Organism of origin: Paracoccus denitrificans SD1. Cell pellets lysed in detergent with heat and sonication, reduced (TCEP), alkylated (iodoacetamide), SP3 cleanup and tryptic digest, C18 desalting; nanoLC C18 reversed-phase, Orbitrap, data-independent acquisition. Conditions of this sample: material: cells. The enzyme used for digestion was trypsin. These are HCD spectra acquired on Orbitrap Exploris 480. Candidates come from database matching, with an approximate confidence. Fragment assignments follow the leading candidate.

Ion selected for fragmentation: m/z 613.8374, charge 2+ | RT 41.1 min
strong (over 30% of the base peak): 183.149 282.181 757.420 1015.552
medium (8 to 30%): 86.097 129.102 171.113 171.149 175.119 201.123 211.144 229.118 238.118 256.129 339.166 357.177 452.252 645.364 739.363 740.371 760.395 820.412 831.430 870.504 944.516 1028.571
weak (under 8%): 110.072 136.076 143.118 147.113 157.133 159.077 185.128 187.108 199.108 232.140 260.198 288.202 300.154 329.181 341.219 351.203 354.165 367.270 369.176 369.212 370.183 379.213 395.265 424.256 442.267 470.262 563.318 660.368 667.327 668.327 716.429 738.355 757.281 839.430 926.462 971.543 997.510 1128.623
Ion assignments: 175.119 (y1), 660.368 (y6), 757.420 (y7), 379.213 (y7(2+)), 870.504 (y8), 971.543 (y9), 1028.571 (y10), 563.318 (y11(2+)), 199.108 (b2), 256.129 (b3), 357.177 (b4), 470.262 (b5), 238.118 (b3-18), 339.166 (b4-18), 452.252 (b5-18), 171.113 (a2), 329.181 (a4), 442.267 (a5), 282.181 (int IPA), 369.212 (int PGTI), 86.097 (Imm-L/I)
Shortlist:
- TPGTIPATLAER (prob. 99%)
Modifications: none
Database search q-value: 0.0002
Species: Paracoccus denitrificans